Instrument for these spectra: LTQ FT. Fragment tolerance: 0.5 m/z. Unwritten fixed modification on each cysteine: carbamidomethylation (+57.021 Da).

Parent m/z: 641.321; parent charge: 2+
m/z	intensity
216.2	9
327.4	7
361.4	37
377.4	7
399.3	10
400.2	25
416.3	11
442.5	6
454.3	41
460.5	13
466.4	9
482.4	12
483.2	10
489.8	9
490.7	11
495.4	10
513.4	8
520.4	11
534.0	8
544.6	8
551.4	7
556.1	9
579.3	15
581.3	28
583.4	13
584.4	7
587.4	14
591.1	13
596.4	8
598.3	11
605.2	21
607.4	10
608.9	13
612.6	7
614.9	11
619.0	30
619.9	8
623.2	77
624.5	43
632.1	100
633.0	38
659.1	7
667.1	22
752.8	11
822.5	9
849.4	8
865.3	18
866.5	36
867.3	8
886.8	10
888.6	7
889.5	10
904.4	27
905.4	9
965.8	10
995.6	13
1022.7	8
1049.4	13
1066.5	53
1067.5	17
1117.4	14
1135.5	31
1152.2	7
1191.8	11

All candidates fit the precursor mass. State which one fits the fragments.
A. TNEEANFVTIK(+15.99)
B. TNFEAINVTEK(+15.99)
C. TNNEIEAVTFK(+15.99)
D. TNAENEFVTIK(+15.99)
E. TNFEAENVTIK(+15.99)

D, which is TNAENEFVTIK(+15.99). Tally of matched b and y ions: 8 for A, 6 for B, 5 for C, 12 for D and 7 for E.

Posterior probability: 99%
What each peak is: {"377.4": "y(3)", "623.2": "y(5)", "866.5": "y(7)", "995.6": "y(8)", "1066.5": "y(9)", "534.0": "y(9)++", "591.1": "y(10)++", "216.2": "b(2)", "416.3": "b(4)", "659.1": "b(6)", "849.4": "y(7)-NH3", "399.3": "b(4)-NH3", "513.4": "b(5)-NH3", "888.6": "b(8)-NH3", "632.1": "p-H2O++", "867.3": "y(7) 13C", "1067.5": "y(9) 13C"}